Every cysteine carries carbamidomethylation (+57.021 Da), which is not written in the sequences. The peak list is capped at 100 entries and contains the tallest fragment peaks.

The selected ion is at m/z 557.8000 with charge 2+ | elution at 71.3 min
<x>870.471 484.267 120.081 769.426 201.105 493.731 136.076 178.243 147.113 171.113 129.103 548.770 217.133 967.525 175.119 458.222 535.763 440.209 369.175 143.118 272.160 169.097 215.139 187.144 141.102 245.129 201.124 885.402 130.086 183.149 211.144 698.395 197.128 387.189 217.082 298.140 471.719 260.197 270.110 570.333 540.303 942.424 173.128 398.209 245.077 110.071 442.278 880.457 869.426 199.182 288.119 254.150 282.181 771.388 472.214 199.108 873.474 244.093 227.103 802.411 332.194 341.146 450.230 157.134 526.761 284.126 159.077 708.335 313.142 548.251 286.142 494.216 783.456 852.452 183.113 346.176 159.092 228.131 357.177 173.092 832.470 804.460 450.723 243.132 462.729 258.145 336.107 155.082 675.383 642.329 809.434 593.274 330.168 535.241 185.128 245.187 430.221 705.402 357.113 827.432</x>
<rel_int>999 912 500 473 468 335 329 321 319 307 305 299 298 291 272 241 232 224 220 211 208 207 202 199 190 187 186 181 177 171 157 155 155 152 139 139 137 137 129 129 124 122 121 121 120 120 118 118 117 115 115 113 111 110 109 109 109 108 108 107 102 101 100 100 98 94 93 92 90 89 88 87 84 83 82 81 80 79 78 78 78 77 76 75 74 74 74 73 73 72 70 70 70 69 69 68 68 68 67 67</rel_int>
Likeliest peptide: FPTAQFYLK, probability 0.99
PTMs: none; Molecular formula: C56H79N11O13; Precursor mass error: -0.4 ppm; Explained intensity: 33%; Cleavages seen: 7 of 8; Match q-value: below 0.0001; Neutral mass: 1113.585 Da
Interpreted peaks: {"870.471": "y7", "484.267": "y8 2+", "120.081": "imm(F)", "769.426": "y6", "136.076": "imm(Y)", "147.113": "y1", "129.103": "y1-H2O", "217.133": "a2", "967.525": "y8", "245.129": "b2", "130.086": "y1-NH3", "698.395": "y5", "260.197": "y2", "570.333": "y4", "708.335": "int PTAQFY", "346.176": "b3"}

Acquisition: Sample: Moorella thermoacetica ATCC 39073. Sample conditions: strain: ATCC 39073. Digested with trypsin. Mass spectrometer: Orbitrap Fusion Lumos. Fragmentation method: HCD.